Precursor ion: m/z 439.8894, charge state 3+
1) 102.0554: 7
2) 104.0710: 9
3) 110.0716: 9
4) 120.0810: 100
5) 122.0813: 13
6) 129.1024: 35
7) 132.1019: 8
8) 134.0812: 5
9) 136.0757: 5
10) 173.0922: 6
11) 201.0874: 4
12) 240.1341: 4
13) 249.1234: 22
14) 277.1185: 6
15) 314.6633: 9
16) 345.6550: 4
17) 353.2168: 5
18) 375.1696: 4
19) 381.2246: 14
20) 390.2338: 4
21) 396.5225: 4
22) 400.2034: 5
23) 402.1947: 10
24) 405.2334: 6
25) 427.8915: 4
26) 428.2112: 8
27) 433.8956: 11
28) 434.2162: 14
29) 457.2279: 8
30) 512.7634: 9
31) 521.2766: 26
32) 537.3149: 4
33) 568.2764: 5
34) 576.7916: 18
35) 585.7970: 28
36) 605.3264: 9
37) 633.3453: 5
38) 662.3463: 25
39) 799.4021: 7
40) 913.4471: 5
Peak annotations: 132.1019 y1 +L; 605.3264 y5; 662.3463 y6 +G; 799.4021 y7 +H; 400.2034 y7++; 913.4471 y8 +N; 457.2279 y8++; 521.2766 y9++ +K; 585.7970 y10++ +E; 277.1185 b2 +FE; 512.7634 y9-NH3++; 576.7916 y10-H2O++; 249.1234 a2; 434.2162 prec-NH3+++; 102.0554 E immonium; 110.0716 H immonium; 120.0810 F immonium
Ranking:
* FEKNHGTRESL: 99%
Elemental formula: C56H88N18O19 | Monoisotopic mass: 1316.6473 Da | Matched intensity: 64% | Cleavages seen: 7 of 10 | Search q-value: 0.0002 | Protein match: Pre-mRNA-processing factor 6 (PRPF6, O94906) | Position in protein: 583-593 | Protein's organism: Homo sapiens | Measured neutral mass: 1316.646 Da | Order taken from the database: T7-S10

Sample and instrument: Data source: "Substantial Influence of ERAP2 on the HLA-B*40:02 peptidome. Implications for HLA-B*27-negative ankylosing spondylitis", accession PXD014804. Source organism: Homo sapiens. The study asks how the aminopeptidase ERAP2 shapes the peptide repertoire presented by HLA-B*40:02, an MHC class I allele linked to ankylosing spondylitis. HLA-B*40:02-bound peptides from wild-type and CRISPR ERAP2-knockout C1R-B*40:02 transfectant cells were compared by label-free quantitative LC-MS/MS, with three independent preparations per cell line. Conditions of this sample: strain: HMy2.C1R transfected with HLA-B*40:02; material: B lymphoblastoid cells; extract: HLA class I-bound peptides (W6/32 immunoaffinity, acid elution). Digestion: none; peptides measured without protease treatment. The peptide ions were fragmented by HCD; the mass spectrometer was Q Exactive.